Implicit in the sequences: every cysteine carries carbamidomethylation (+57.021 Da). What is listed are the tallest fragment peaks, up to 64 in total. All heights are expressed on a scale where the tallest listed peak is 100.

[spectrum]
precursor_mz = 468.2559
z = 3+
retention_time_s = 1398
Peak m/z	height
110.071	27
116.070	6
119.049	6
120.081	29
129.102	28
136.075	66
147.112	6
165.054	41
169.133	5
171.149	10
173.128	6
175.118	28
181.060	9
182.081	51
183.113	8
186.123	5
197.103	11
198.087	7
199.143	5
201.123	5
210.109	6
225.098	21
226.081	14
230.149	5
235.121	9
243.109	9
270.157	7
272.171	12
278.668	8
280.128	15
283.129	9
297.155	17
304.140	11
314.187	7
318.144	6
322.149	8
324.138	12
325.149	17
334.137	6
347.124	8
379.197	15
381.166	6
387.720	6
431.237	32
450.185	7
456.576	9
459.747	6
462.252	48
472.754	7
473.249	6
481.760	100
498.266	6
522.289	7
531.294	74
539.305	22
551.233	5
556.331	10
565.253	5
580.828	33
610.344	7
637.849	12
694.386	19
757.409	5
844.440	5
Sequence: QNVVTSFAPQRR, secure
Chemical formula: C60H99N21O18
Calculated mass: 1401.7477 Da
Intensity explained: 55%
Bond coverage: 9 of 11
Source protein: Laminin subunit beta-2 (LAMB2, P55268)
Position in protein: 109-120
Residues whose order the peaks leave open: P9-R11
Peak identities: 175.118 y1; 556.331 y4; 278.668 y4++; 314.187 y5++; 387.720 y6++; 431.237 y7++; 481.760 y8++; 531.294 y9++; 580.828 y10++; 637.849 y11++; 243.109 b2; 539.305 y4-NH3; 270.157 y4-NH3++; 610.344 y5-NH3; 757.409 y6-NH3; 844.440 y7-NH3; 472.754 y8-H2O++; 473.249 y8-NH3++; 522.289 y9-H2O++; 225.098 b2-H2O; 226.081 b2-NH3; 325.149 b3-NH3; 462.252 parent-H2O+++; 171.149 internal-VV-CO; 173.128 internal-VT-CO; 183.113 internal-VT-H2O; 199.143 internal-VV; 201.123 internal-VT; 297.155 internal-APQ; 120.081 F immonium

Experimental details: The sample under study is from Homo sapiens. The sample: material: urine; clinical group: healthy; extract: protein fraction (ultrafiltration retentate, digested); fraction: fraction 6; method: LC-MS/MS, Q Exactive. Precursors were fragmented using HCD.